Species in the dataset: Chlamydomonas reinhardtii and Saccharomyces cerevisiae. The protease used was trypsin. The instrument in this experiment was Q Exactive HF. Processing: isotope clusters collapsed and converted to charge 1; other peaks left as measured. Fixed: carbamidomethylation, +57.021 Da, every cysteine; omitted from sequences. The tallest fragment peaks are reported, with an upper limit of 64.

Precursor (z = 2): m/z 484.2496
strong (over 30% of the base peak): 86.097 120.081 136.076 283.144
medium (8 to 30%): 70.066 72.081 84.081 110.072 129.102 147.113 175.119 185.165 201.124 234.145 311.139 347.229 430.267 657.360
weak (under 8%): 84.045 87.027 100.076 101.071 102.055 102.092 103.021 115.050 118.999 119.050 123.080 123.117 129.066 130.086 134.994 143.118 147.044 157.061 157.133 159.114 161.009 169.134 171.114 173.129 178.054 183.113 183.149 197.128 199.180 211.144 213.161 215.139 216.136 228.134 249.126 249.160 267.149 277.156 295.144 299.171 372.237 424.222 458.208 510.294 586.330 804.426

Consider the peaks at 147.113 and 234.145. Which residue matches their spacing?
They sit 87.032 apart, and that matches serine (S) (residue mass 87.032).

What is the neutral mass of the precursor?
966.485 Da, obtained as 2 × (m/z − 1.00728).

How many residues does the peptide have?
Number of residues: 7.

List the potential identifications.
YFFYLSK
Match confidence: almost certain, 99%
Other possibilities: none in contention

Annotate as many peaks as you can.
- Imm-K-NH3, 84.081
- Imm-L/I, 86.097
- Imm-F, 120.081
- y1-H2O, 129.102
- y1-NH3, 130.086
- Imm-Y, 136.076
- y1, 147.113
- int LS-CO, 173.129
- int LS-H2O, 183.113
- int LS, 201.124
- y2-H2O, 216.136
- y2, 234.145
- int YL-CO, 249.160
- int FF-CO, 267.149
- int YL, 277.156
- a2, 283.144
- int FF, 295.144
- b2, 311.139
- y3, 347.229
- int FYL, 424.222
- b3, 458.208
- y4, 510.294
- y5, 657.360
- y6, 804.426